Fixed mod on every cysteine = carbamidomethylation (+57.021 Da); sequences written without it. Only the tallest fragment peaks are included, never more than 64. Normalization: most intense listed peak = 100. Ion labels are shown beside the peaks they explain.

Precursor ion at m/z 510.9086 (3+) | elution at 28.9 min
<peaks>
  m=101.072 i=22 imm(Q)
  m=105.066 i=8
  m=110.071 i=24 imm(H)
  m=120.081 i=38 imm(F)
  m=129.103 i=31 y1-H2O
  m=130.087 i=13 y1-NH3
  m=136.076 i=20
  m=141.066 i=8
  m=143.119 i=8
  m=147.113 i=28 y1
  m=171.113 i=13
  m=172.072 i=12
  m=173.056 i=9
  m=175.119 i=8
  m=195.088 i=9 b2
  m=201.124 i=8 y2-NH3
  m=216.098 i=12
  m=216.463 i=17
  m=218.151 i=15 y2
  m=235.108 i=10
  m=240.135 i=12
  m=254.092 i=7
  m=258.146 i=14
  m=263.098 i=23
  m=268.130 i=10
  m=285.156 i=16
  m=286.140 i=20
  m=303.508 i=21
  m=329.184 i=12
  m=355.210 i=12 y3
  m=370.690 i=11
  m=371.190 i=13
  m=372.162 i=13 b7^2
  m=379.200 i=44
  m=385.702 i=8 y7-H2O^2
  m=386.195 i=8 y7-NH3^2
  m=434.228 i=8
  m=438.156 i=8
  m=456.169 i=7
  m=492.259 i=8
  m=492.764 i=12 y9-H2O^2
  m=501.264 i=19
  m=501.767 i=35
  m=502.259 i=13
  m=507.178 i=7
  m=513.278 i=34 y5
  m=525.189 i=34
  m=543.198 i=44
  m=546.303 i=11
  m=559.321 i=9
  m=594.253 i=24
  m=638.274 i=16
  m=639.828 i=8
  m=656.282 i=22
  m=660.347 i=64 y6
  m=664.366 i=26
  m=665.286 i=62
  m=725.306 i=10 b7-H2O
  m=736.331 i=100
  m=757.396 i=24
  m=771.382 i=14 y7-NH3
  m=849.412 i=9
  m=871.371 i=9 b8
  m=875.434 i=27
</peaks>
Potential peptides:
1. HGCSSITQFGTHAK (confidence 99%)
Modifications: only the fixed ones
Mass error: -0.4 ppm
Matched intensity: 30%
Source protein: Glutamate synthase (NADPH/NADH) small chain (DFP98_109121, A0A3D9JUB6)
Observed mass: 1529.704 Da
Residues the ladder does not order: H1-G2, C3-T7, G10-T11

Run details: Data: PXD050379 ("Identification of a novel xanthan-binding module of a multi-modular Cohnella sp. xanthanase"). This one is from Cohnella sp. Protease: trypsin. Instrument used: Q Exactive HF. Fragmentation used: HCD.